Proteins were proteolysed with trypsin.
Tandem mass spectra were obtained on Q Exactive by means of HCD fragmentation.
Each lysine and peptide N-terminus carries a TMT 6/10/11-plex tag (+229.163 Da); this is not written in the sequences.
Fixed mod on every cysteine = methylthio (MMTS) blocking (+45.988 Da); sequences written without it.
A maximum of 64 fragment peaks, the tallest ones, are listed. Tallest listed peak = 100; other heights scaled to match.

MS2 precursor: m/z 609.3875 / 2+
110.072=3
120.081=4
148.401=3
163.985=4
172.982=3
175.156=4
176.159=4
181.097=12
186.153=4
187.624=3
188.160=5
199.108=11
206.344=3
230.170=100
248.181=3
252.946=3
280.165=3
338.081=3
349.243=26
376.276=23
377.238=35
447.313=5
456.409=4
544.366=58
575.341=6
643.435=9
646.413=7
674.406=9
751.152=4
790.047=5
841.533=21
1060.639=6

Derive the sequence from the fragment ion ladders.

With m/z 609.3875 and charge 2+, the precursor has a neutral mass of 1216.760 Da.

y ions in order from the C-terminus, measured from water plus a proton (19.018):
y1 376.276: +357.258 = K(+229.16)
y2 447.313: +71.037 = A
y3 544.366: +97.053 = P
y4 643.435: +99.069 = V
y6 841.533: +198.098 = a gap consistent with P + T
Going from the last y ion to the whole peptide (MH+): 376.23 = F with the terminal +229.16

Series: b; read from: N-terminus; start: a proton (1.007):
b1 377.238: +376.231 = F with the terminal +229.16
b3 575.341: +198.103 = a gap consistent with P + T
b4 674.406: +99.065 = V
From: last b ion; to: whole peptide (MH+ - H2O); difference: 525.35 = residues not identified by this step

Partial sequence: F<gap 198.103>VPAK.

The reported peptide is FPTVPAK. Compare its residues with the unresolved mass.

The gap of 198.103 is PT, calculated 198.100.
Whole peptide: calculated 1216.759 Da, measured 1216.760.

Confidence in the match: 0.99
Annotation:
| m/z | ion |
|---|---|
| 376.276 | y1 |
| 447.313 | y2 |
| 544.366 | y3 |
| 643.435 | y4 |
| 841.533 | y6 |
| 377.238 | b1 |
| 575.341 | b3 |
| 674.406 | b4 |
| 349.243 | a1 |
| 646.413 | a4 |
| 181.097 | int PT-18 |
| 199.108 | int PT |
| 120.081 | F immonium |
| 230.170 | tag ion |